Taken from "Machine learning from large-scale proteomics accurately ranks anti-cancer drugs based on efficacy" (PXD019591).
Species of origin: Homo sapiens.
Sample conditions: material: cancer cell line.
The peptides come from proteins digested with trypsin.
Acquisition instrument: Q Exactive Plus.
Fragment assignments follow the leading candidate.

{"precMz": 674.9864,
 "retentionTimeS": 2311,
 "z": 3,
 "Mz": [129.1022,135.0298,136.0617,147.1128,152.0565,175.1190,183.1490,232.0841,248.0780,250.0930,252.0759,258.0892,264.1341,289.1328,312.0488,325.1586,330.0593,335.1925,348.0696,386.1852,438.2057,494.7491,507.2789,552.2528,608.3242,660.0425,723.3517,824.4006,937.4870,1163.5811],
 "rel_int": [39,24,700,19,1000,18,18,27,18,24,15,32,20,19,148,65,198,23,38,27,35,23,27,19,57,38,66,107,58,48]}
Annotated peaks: 129.1022 = y(1)-H2O; 147.1128 = y(1); 183.1490 = a(2); 335.1925 = y(3); 494.7491 = b(9)-H3PO4²⁺; 507.2789 = y(5); 608.3242 = y(6); 723.3517 = y(7); 824.4006 = y(8); 937.4870 = y(9); 1163.5811 = y(11)
Top hit: IPC[Carbamidomethyl]KS[Phospho]PPPELTDTATSTK
Confidence: very likely, 90%
Not ruled out: none found
Chemical formula: C83H140N21O33PS
Monoisotopic mass: 2021.9381 Da
Precursor error: -0.3 ppm
Matched intensity: 16%
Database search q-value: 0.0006
From protein: Proliferation marker protein Ki-67 (MKI67, P46013)
Residues: 2584-2601
Protein's organism: Homo sapiens
Measured neutral mass: 2021.937 Da